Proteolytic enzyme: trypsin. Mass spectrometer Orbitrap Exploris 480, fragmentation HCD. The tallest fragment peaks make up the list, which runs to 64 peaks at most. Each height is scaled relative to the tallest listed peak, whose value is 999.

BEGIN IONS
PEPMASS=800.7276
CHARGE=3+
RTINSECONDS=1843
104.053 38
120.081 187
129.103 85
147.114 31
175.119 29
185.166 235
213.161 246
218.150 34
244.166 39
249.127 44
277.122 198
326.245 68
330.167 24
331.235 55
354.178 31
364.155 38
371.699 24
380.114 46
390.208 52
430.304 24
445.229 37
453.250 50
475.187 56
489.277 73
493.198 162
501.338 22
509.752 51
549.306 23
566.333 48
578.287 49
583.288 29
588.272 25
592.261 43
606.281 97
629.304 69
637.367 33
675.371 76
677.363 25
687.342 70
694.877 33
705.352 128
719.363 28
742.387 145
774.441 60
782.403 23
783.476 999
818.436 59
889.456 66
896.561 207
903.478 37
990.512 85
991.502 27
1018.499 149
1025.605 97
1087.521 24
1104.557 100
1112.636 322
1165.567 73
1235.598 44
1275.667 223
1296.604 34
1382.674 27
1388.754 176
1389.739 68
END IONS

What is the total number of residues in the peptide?
21 residues.

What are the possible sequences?
SREAGQLFEFMNSEVSSEKPK - 99%

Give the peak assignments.
imm(M) 104.053; imm(F) 120.081; y1-H2O 129.103; y1 147.114; y2 244.166; b7^2 371.699; b8^2 445.229; b9^2 509.752; b10^2 583.288; b6 629.304; y6 675.371; b7 742.387; y7 774.441; b8 889.456; y8 903.478; y9 990.512; b9 1018.499; y10-NH3 1087.521; y10 1104.557; b10 1165.567; y11 1235.598; b11 1296.604; y12 1382.674

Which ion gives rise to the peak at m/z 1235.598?
The ion observed at m/z 1235.598 is y11. It represents the last 11 residues (MNSEVSSEKPK), charge 1+.

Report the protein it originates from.
Ornithine cyclodeaminase (MMP1218, Q6LXX7, Methanococcus maripaludis), residues 162 to 182.

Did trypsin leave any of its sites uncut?
1, C-terminal to R2.